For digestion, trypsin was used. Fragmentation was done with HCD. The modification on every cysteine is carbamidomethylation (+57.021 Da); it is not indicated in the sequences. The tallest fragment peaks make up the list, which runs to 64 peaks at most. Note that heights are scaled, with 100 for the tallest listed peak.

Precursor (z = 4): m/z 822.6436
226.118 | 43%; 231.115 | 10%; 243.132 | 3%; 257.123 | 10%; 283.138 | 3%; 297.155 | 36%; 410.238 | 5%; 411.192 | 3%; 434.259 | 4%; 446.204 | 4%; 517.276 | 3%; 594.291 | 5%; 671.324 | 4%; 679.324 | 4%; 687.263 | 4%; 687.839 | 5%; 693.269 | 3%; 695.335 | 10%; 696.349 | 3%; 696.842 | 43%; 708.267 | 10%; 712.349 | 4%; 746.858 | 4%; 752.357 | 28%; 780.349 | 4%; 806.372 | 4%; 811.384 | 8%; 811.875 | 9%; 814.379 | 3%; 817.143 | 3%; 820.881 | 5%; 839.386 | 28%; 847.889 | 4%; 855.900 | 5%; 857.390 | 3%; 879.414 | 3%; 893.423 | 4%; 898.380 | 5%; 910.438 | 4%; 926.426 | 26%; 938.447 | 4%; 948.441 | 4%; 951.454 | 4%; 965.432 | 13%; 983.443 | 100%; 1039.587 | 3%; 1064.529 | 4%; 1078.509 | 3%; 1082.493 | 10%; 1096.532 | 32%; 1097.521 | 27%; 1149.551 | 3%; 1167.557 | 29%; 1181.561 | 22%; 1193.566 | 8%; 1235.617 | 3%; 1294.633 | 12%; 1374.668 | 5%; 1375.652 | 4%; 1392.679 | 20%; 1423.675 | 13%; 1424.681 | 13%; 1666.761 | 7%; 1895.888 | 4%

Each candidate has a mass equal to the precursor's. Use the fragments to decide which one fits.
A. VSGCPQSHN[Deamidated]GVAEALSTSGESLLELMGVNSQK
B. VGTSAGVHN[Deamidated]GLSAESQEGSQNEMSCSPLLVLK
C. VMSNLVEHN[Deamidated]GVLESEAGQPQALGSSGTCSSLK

The answer is C. Looking at matched b and y ions, we get 0 for A, 0 for B and 21 for C.

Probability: 95%
What each peak is: 983.443 y10; 226.118 int QP; 696.842 y14^2; 297.155 int PQA; 1096.532 y11; 1167.557 y12; 839.386 y8; 752.357 y7; 926.426 y9; 1181.561 b11; 1392.679 y14; 1424.681 b13+i; 965.432 y10-H2O; 1423.675 b13; 1294.633 b12; 1082.493 b10; 695.335 y6; 231.115 b2; 257.123 int AGQ; 811.875 b15-NH3^2; 811.384 b15-H2O^2; 410.238 int PQAL; 855.900 b16^2; 594.291 y5; 1374.668 y14-H2O; 687.839 y14-H2O^2; 712.349 b13^2; 948.441 b18^2; 910.438 b8; 1375.652 y14-NH3; 746.858 b14-H2O^2; 1895.888 b18; 893.423 b8-NH3; 434.259 y4; 446.204 int MSNL; 283.138 int GQP; 243.132 int LE; 411.192 y8-H2O^2; 1149.551 y12-H2O; 1078.509 y11-H2O